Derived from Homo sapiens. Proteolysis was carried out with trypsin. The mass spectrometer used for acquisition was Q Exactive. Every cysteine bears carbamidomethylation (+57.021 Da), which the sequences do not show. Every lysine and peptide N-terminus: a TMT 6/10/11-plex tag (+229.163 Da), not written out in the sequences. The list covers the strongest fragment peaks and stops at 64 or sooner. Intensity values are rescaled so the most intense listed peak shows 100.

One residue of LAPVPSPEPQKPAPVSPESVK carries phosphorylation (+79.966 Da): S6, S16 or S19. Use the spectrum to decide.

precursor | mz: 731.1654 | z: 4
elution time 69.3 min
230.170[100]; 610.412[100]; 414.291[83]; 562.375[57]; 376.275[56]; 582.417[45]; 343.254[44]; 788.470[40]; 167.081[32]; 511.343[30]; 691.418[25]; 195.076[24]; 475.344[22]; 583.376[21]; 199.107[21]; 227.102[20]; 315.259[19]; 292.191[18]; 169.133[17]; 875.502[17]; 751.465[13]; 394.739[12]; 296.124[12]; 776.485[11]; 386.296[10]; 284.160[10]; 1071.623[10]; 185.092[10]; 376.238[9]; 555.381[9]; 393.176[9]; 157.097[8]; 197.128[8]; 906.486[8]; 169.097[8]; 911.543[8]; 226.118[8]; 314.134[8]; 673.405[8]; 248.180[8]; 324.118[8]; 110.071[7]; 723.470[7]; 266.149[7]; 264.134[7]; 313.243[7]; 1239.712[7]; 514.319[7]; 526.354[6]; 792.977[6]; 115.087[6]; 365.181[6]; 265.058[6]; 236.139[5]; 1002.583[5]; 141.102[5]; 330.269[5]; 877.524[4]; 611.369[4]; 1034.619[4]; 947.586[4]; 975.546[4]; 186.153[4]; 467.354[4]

Position of the modification: S6. Written out: LAPVPS(ph)PEPQKPAPVSPESVK. Compatible with y6 at 875.502, y13(2+) at 911.543 and y8 at 1071.623: S6. Not compatible: S16. A modification at S6 accounts for y3 at 562.375, y4 at 691.418 and y5 at 788.470, whereas one at S19 does not.

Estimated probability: 99%
Matched peaks:
mz,ion
141.102,internal AP-CO
157.097,internal SP-CO
167.081,internal SP-H2O
169.097,internal AP
169.133,internal PV-CO
185.092,internal SP
197.128,internal PV
199.107,internal PE-CO
226.118,internal PQ
227.102,internal PE
230.170,whole tag
265.058,internal PS(ph)
266.149,internal PAP
284.160,internal PVS
296.124,internal SPE-H2O
314.134,internal SPE
315.259,a1
343.254,b1
376.275,y1
386.296,a2
394.739,y5(2+)
414.291,b2
475.344,y2
511.343,b3
526.354,internal KPA
562.375,y3
582.417,a4
583.376,internal PQK
610.412,b4
673.405,y4-H2O
691.418,y4
751.465,internal PQKPA
776.485,b6-H3PO4
788.470,y5
792.977,b11-H3PO4(2+)
875.502,y6
911.543,y13(2+)
1002.583,b8-H3PO4
1071.623,y8
1239.712,y10